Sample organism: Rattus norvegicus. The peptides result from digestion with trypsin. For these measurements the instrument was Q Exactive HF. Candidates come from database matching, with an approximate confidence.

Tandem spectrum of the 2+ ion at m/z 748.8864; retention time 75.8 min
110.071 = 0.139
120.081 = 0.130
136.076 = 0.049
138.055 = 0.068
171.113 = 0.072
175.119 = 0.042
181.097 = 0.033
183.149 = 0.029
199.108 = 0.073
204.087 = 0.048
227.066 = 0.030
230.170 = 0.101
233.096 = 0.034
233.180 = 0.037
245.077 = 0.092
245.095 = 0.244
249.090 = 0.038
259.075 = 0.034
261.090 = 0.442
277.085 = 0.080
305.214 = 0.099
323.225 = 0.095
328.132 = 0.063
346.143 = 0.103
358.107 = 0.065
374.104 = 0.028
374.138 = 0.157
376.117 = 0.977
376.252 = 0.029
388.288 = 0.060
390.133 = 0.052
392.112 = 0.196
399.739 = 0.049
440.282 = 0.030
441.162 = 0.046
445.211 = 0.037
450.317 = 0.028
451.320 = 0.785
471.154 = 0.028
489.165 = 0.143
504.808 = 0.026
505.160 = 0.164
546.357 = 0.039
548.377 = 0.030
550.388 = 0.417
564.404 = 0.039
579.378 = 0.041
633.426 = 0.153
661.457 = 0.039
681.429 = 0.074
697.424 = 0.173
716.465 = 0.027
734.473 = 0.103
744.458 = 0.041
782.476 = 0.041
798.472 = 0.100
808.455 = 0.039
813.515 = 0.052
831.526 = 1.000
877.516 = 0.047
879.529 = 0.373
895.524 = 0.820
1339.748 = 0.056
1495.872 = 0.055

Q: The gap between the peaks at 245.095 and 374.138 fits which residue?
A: The two peaks differ by 129.043; this matches glutamate (E), residue mass 129.043.

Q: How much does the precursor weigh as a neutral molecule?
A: The value is 1495.758 Da, the product of (m/z − 1.00728) and 2.

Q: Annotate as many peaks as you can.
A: [(451.320, "y1 +K(+304.21)"), (550.388, "y2 +V"), (697.424, "y3 +M(+15.99)"), (798.472, "y4 +T"), (895.524, "y5 +P"), (504.808, "y6(2+) +I"), (245.095, "b2 +(+42.01)-AM"), (374.138, "b3 +E"), (489.165, "b4 +D"), (633.426, "y3-64"), (734.473, "y4-64"), (831.526, "y5-64"), (877.516, "y5-18"), (471.154, "b4-18"), (346.143, "a3"), (358.107, "internal MED-18"), (376.117, "internal MED"), (445.211, "internal PTM(+15.99)V"), (305.214, "cleaved tag")]

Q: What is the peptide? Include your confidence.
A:
#1 (+42.01)-AMEDIPTM(+15.99)VK(+304.21) - confident, 99%

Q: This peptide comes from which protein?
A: Urea transporter 1 (Slc14a1, A0A8I5ZWN6), residues 56 to 65.

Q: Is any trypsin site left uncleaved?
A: No site was missed.